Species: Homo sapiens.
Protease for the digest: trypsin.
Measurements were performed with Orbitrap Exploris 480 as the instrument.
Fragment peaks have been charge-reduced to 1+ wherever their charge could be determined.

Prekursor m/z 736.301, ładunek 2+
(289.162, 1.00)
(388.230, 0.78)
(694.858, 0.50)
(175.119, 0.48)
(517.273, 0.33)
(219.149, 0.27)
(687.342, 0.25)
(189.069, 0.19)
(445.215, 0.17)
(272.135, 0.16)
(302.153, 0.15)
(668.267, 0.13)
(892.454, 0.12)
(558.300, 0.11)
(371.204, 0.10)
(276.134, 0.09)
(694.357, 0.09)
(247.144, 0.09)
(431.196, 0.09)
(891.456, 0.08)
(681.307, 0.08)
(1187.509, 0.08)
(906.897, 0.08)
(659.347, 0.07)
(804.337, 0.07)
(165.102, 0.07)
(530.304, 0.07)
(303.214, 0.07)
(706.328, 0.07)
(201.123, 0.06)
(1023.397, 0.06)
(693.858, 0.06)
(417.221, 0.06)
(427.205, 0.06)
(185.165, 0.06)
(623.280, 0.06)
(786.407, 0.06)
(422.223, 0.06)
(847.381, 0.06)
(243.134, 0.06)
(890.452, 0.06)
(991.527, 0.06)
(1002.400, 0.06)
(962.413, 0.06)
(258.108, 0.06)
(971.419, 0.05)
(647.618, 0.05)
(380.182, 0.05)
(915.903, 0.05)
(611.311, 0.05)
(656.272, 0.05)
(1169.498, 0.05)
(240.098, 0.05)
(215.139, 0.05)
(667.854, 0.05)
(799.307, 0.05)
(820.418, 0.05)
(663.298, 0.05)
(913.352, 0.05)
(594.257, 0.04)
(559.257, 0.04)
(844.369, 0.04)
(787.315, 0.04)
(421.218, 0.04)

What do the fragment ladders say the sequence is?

The neutral mass calculated from the precursor m/z 736.301 and charge 2+ is 1470.587 Da.

From a start of water plus a proton (19.018), the y ions read from the C-terminal end:
y1 175.119: +156.101 = R
y2 289.162: +114.043 = N
y3 388.230: +99.068 = V
y4 517.273: +129.043 = E
y5 668.267: +150.994 = C(+47.98)
y6 799.307: +131.040 = M
y7 913.352: +114.045 = N
Between the last y ion and the whole peptide (MH+): 558.24 = an unread stretch

b ions: N-terminus first, starting mass one proton (1.007):
b2 189.069: +188.062 = a gap consistent with G + M, or S + T
b3 302.153: +113.084 = L/I
b4 431.196: +129.043 = E
b5 559.257: +128.061 = Q
b7 804.337: +245.080 = a gap consistent with M + N

The steps fix {188.062}LEQNMC[+47.9847]EVNR, where a mass stands for residues that they leave open. Leu and Ile weigh the same, so both are written L.

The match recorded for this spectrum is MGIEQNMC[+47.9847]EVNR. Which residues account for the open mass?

Gap 188.062 -> MG (188.062)
The whole peptide comes to 1470.590 Da, against 1470.587 measured.

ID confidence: good, 90%
Explained peaks:
y2 289.162
y3 388.230
y1 175.119
y4 517.273
b2 189.069
y2-NH3 272.135
b3 302.153
y5 668.267
y3-NH3 371.204
b4 431.196
b7 804.337
y8-H2O 1023.397
int(IE) 243.134
int(EQ) 258.108
b6-NH3 656.272
int(EQ-H2O) 240.098
int(IE-CO) 215.139
y6 799.307
y7 913.352
b5 559.257
b7-NH3 787.315